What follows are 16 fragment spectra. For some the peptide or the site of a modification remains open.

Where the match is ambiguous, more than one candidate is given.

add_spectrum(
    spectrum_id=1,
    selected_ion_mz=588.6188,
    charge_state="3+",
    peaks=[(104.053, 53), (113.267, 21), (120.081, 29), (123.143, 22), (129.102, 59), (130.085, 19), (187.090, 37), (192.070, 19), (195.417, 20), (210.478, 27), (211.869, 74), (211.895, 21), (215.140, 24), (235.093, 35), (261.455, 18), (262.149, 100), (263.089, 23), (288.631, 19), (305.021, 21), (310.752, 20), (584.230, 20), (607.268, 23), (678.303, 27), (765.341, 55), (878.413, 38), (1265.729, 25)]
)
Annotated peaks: {"imm(M)": 104.053, "a2+": 235.093, "y2+": 262.149, "b2+": 263.089, "y5+": 607.268, "y6+": 678.303, "y7+": 765.341, "y8+": 878.413}
Peptide: MMNKPQGVLSATEDSR, 0.90
Modified residues: none
Chemical formula: C71H122N22O26S2
Calculated mass: 1762.8342 Da
Bond coverage: 6 of 15
Taxon: Bacillus subtilis
Observed mass: 1762.835 Da
Specificity: one end was not made by the enzyme
Order not shown by the fragments: N3-V8, T12-D14, S15-R16

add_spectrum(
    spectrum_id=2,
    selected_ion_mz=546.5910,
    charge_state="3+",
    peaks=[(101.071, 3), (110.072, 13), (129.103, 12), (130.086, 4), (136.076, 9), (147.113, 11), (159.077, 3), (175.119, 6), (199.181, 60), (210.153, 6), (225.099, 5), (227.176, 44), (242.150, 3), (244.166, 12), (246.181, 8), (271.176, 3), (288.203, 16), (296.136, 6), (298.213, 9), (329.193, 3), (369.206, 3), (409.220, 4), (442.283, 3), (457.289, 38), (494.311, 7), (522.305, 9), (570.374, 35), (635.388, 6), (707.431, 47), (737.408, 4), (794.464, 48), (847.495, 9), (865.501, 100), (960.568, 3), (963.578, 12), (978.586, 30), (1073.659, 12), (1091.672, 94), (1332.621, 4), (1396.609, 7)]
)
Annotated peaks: {"a2+": 101.071, "y1-H2O+": 129.103, "y1-NH3+": 130.086, "imm(Y)": 136.076, "y1+": 147.113, "b3+": 242.150, "y2+": 246.181, "y12-CH4SO+": 1332.621, "y12+": 1396.609}
Peptide: GAIYEGRPN(+0.98)GM(+15.99)NDVK, 0.25 or GAIYEGRPNGM(+15.99)N(+0.98)DVK, 0.10
These differ only in where the modification sits.
Observed mass: 1636.751 Da

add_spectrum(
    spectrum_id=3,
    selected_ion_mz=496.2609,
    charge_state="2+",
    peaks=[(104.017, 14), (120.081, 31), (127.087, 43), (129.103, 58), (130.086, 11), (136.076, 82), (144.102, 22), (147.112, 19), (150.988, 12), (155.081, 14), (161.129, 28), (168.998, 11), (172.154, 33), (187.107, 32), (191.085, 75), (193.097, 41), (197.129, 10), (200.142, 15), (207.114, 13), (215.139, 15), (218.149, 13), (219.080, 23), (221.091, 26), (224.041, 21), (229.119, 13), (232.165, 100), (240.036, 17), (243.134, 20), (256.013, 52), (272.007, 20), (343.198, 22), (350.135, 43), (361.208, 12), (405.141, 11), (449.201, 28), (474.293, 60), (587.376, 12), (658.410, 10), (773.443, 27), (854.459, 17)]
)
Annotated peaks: {"y1-H2O+": 129.103, "y1-NH3+": 130.086, "y1+": 147.112, "b2-CH4SO+": 155.081, "a2+": 191.085, "y2+": 218.149, "b2+": 219.080, "y3-H2O+": 343.198, "y3+": 361.208, "b4+": 405.141, "y4+": 474.293, "y5+": 587.376, "y6+": 658.410, "y7+": 773.443}
Peptide: M(+15.99)ADAILE(+14.02)AK, 0.85
Modified residues: oxidation on M1 and methylation on E7
Chemical formula: C42H74N10O15S
Calculated mass: 990.5056 Da
Bond coverage: 7 of 8
Taxon: Bacillus subtilis
Observed mass: 990.507 Da
Order not shown by the fragments: M1-A2

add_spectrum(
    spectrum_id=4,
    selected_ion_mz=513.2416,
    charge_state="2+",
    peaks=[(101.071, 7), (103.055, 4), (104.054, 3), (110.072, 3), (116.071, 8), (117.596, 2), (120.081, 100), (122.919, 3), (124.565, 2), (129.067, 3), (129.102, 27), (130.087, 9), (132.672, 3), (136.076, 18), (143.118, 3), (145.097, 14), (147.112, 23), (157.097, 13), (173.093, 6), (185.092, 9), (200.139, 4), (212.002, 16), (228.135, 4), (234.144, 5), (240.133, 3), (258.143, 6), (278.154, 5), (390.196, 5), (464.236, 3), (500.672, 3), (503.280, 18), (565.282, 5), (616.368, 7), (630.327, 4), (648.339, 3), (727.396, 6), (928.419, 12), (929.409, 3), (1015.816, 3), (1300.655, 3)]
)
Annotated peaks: {"imm(M)": 104.054, "imm(F)": 120.081, "y1-H2O+": 129.102, "y1-NH3+": 130.087, "y1+": 147.112, "a2+": 157.097, "b2+": 185.092, "y2+": 278.154, "y3+": 464.236, "y4+": 565.282, "y7+": 928.419}
Peptide: PSFETWMK, 0.99
Modified residues: none
Chemical formula: C48H68N10O13S
Calculated mass: 1024.4688 Da
Bond coverage: 6 of 7
Taxon: Bacillus subtilis
Observed mass: 1024.469 Da
Order not shown by the fragments: F3-E4

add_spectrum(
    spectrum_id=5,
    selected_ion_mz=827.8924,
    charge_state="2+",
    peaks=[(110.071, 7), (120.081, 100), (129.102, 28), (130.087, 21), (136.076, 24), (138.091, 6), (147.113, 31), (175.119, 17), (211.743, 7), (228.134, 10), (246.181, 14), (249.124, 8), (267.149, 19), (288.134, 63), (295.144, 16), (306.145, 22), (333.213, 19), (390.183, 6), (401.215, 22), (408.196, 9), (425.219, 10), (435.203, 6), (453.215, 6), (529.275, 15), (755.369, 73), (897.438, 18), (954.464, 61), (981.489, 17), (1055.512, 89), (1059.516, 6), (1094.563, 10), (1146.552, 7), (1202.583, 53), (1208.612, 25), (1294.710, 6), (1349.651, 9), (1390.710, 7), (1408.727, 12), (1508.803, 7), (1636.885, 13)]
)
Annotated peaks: nothing assigned
Peptide: no confident match
Observed mass: 1653.770 Da

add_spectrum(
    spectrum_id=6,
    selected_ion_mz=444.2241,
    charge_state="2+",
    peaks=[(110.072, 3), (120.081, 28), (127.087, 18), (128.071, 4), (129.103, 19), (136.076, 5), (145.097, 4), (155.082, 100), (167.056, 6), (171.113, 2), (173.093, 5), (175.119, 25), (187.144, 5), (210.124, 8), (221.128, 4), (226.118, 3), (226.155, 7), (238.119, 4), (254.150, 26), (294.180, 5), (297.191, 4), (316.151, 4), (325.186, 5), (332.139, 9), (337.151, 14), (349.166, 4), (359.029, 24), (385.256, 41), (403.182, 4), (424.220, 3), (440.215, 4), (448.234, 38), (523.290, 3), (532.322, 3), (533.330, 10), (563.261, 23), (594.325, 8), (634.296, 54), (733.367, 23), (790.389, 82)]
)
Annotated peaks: {"a2+": 127.087, "b2+": 155.082, "VA internal": 171.113, "y1+": 175.119, "a3+": 226.155, "b3+": 254.150, "a4+": 297.191, "b4+": 325.186, "y2-NH3+": 332.139, "y2+": 349.166, "b5+": 440.215, "y3+": 448.234, "y4+": 563.261, "y5+": 634.296, "y6+": 733.367, "y7+": 790.389}
Peptide: PGVADVC[+71.0371]R, 0.90
Taxon: Bacillus subtilis
Observed mass: 886.434 Da

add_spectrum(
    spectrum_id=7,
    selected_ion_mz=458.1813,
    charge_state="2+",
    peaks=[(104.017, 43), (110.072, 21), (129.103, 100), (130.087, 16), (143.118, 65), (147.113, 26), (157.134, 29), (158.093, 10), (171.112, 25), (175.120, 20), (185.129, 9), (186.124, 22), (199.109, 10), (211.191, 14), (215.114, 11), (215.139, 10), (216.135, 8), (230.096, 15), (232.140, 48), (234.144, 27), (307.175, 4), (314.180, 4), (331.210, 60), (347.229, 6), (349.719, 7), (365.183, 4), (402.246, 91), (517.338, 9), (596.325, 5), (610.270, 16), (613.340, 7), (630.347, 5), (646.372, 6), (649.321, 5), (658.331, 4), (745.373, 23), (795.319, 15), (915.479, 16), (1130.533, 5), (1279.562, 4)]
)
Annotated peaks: {"y1-H2O+": 129.103, "y1-NH3+": 130.087, "y1+": 147.113, "y2-H2O+": 216.135, "y2+": 234.144, "y3+": 365.183, "y5+": 610.270}
Peptide: C[+71.0371]MMNMSK, 0.85
Taxon: Bacillus subtilis
Observed mass: 914.348 Da

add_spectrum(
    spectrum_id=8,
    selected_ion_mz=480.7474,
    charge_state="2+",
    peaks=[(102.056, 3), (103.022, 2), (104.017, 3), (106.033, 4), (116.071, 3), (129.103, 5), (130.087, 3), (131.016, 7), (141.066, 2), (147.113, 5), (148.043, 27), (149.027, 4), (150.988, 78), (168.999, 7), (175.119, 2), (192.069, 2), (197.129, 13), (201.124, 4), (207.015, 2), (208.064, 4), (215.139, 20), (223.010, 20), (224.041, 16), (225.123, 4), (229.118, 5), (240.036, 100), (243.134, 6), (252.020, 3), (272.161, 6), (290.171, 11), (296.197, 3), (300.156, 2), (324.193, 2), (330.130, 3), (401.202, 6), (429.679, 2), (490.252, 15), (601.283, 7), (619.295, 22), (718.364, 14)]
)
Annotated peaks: {"a1+": 102.056, "y1-H2O+": 129.103, "y1-NH3+": 130.087, "y1+": 147.113, "a2+": 215.139, "b2-H2O+": 225.123, "b2+": 243.134, "y2-H2O+": 272.161, "y2+": 290.171, "VEA internal": 300.156, "b3-H2O+": 324.193, "EAE internal": 330.130, "y3-H2O+": 401.202, "y4+": 490.252, "y5-H2O+": 601.283, "y5+": 619.295, "y6+": 718.364}
Peptide: ELVEAEE(+14.02)K, 0.90
Modified residues: methylation on E7
Chemical formula: C41H69N9O17
Calculated mass: 959.4811 Da
Bond coverage: 5 of 7
Taxon: Bacillus subtilis
Observed mass: 959.480 Da
Order not shown by the fragments: E1-L2, A5-E6

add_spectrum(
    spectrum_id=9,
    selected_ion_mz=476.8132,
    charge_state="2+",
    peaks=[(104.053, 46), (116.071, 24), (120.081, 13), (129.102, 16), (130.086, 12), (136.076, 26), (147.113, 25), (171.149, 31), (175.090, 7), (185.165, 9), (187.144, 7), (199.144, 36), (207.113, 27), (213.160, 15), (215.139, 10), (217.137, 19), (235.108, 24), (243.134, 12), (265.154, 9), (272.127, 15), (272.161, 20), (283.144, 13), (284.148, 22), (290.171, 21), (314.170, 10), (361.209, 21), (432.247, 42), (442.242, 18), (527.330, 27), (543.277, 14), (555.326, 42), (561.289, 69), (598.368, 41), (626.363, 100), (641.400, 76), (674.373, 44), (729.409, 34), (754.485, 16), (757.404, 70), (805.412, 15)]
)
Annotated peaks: {"a2+": 171.149, "b2+": 199.144, "y5+": 641.400, "y6+": 754.485}
Peptide: VVIPIE(+14.02)LR, 0.30
Observed mass: 951.612 Da

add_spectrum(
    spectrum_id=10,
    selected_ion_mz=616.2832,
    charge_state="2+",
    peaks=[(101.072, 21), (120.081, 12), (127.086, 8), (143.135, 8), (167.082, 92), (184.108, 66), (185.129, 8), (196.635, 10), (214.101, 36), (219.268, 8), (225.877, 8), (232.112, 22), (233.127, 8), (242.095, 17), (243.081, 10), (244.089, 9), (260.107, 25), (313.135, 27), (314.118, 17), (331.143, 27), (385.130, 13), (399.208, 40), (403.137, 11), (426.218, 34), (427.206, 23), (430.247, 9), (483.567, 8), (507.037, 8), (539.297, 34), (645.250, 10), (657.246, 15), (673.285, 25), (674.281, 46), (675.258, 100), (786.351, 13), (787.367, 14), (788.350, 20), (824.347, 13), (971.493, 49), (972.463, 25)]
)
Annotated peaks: {"a1+": 101.072, "AL internal": 185.129, "a2+": 232.112, "b2-H2O+": 242.095, "b2-NH3+": 243.081, "b2+": 260.107, "b3-H2O+": 313.135, "b3-NH3+": 314.118, "b3+": 331.143, "b4-H2O+": 426.218, "b4-NH3+": 427.206, "b5-H2O+": 539.297, "y6-H2O+": 657.246, "y6+": 675.258, "y7+": 788.350, "y9+": 972.463}
Peptide: QMALLPYVSGE with an aluminium ion in place of three protons (+23.958 Da) (unlocalised), 0.40
Observed mass: 1230.552 Da

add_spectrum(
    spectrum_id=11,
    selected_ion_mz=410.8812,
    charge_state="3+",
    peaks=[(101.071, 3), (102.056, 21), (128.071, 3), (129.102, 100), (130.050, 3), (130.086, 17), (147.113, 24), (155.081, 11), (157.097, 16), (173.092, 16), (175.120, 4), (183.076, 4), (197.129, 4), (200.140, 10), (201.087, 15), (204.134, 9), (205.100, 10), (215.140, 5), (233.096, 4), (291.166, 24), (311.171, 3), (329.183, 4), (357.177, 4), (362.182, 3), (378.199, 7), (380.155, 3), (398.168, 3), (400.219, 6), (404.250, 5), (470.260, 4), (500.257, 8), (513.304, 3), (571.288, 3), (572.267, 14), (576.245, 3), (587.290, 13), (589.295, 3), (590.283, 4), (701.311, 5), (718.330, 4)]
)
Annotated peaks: {"imm(Q)": 101.071, "imm(E)": 102.056, "y1-H2O+": 129.102, "y1-NH3+": 130.086, "y1+": 147.113, "b2+": 200.140, "y2+": 204.134, "y3+": 291.166, "KAE-H2O internal": 311.171, "KAE internal": 329.183, "y4+": 378.199, "b4+": 400.219, "b5+": 513.304, "y6-H2O+": 571.288, "y6-NH3+": 572.267, "y6+": 589.295, "y7-NH3+": 701.311, "y7+": 718.330}
Peptide: AKAEIEQT(-18.01)SSGK, 0.80
Observed mass: 1229.622 Da

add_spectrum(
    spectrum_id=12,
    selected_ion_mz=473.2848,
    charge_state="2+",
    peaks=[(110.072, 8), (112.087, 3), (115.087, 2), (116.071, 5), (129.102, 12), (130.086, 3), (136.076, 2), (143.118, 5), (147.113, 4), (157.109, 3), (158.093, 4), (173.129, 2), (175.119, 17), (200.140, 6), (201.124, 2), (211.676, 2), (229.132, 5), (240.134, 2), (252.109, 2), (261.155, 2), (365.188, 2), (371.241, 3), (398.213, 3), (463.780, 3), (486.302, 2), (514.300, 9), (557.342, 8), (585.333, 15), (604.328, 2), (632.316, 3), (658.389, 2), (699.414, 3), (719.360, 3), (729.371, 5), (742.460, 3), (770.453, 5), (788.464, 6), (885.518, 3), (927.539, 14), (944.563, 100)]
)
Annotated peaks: {"imm(R-NH3)": 112.087, "y1-H2O+": 157.109, "y1-NH3+": 158.093, "y1+": 175.119, "y2-NH3+": 229.132, "precursor-H2O++": 463.780, "b7+": 699.414, "a8+": 742.460, "b8+": 770.453, "y8+": 788.464, "precursor+": 944.563}
Peptide: RSALSALAR picked at isotope +1, 0.50 or KARETLAR picked at isotope +1, 0.10
Different peptides fit this precursor.
Observed mass: 944.555 Da (M+1 peak)

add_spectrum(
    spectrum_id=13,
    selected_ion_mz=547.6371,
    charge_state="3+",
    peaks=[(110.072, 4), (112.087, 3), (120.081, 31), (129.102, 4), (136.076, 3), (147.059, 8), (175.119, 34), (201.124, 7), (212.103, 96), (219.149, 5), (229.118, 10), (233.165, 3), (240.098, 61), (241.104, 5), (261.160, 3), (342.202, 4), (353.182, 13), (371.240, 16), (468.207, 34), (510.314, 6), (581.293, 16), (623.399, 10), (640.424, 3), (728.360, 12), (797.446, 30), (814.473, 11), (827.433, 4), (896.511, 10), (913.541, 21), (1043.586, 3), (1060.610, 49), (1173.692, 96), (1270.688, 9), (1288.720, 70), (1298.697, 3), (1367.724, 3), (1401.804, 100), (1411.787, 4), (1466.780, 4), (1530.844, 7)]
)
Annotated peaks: {"imm(R-NH3)": 112.087, "imm(F)": 120.081, "y1+": 175.119, "LD-CO internal": 201.124, "a2+": 212.103, "LD internal": 229.118, "LF-CO internal": 233.165, "b2+": 240.098, "b2+ isotope": 241.104, "LF internal": 261.160, "LDL internal": 342.202, "b3+": 353.182, "y3+": 371.240, "b4+": 468.207, "y4-NH3+": 510.314, "b5+": 581.293, "y5-NH3+": 623.399, "y5+": 640.424, "b6+": 728.360, "y6-NH3+": 797.446, "y6+": 814.473, "b7+": 827.433, "y7-NH3+": 896.511, "y7+": 913.541, "y8-NH3+": 1043.586, "y8+": 1060.610, "y9+": 1173.692, "y10+": 1288.720, "b11+": 1367.724, "y11+": 1401.804, "b12+": 1466.780}
Peptide: QE[-18.0106]LDLFVC[+71.0371]LRPVR, 0.30 or QELD[-18.0106]LFVC[+71.0371]LRPVR, 0.10
These differ only in where the modification sits.
Observed mass: 1639.889 Da

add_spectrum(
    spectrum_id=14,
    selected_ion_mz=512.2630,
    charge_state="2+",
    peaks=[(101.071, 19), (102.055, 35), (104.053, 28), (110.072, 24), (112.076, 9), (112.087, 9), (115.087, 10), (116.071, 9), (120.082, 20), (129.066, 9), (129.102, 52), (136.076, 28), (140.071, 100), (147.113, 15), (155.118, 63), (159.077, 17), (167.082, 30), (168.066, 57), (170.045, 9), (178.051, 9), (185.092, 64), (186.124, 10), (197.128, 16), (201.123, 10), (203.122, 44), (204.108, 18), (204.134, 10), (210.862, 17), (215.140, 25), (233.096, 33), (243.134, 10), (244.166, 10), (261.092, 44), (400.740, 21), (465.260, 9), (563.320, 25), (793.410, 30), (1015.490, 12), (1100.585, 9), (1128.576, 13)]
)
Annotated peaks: nothing assigned
Peptide: unidentified
Observed mass: 1022.511 Da

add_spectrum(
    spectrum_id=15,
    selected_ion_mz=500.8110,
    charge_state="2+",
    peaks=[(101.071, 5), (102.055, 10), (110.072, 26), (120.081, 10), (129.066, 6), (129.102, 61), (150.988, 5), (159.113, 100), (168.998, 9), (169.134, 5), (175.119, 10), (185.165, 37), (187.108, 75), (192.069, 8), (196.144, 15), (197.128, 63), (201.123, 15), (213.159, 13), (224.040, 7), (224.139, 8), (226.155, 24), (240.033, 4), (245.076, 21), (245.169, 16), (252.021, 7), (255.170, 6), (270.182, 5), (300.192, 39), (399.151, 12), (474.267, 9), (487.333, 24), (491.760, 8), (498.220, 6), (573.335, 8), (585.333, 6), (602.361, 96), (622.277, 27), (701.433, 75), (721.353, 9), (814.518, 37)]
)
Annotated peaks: {"y1-H2O+": 129.102, "a2+": 159.113, "VI-CO internal": 185.165, "b2+": 187.108, "VI internal": 213.159, "b3+": 300.192, "y4+": 487.333, "b6+": 585.333, "y5+": 602.361, "y6+": 701.433, "y7+": 814.518}
Peptide: SVIVN(+0.98)ALRK, 0.98
Modified residues: deamidation on N5
Chemical formula: C44H81N13O13
Calculated mass: 999.6077 Da
Bond coverage: 5 of 8
Taxon: Bacillus subtilis
Observed mass: 999.607 Da
Order not shown by the fragments: S1-V2, L7-K9

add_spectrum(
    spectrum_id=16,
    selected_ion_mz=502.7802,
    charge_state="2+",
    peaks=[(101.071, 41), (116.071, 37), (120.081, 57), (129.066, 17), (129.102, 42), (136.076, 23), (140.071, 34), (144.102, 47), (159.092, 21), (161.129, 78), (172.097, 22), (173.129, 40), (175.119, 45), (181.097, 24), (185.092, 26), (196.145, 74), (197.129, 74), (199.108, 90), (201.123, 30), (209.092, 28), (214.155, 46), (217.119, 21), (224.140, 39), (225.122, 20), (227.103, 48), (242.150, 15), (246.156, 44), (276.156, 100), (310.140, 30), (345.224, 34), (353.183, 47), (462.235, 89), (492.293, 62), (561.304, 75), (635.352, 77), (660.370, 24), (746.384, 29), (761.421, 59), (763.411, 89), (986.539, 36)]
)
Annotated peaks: {"a1+": 101.071, "imm(F)": 120.081, "y1+": 175.119, "a2+": 214.155, "b2-H2O+": 224.140, "b2-NH3+": 225.122, "b2+": 242.150, "y2+": 246.156, "y3+": 345.224, "b3-NH3+": 353.183, "y4+": 492.293, "y5+": 635.352, "y6-NH3+": 746.384, "y6+": 763.411}
Peptide: QLQE(+14.02)FVAR, 0.90
Modified residues: methylation on E4
Chemical formula: C45H73N13O13
Calculated mass: 1003.5451 Da
Bond coverage: 6 of 7
Taxon: Bacillus subtilis
Observed mass: 1003.546 Da
Order not shown by the fragments: Q1-L2

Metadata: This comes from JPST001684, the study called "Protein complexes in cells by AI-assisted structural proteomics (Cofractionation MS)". Species sampled: Bacillus subtilis subsp. subtilis str. 168. Digestion of the proteins employed trypsin. Acquisition was done on Q Exactive.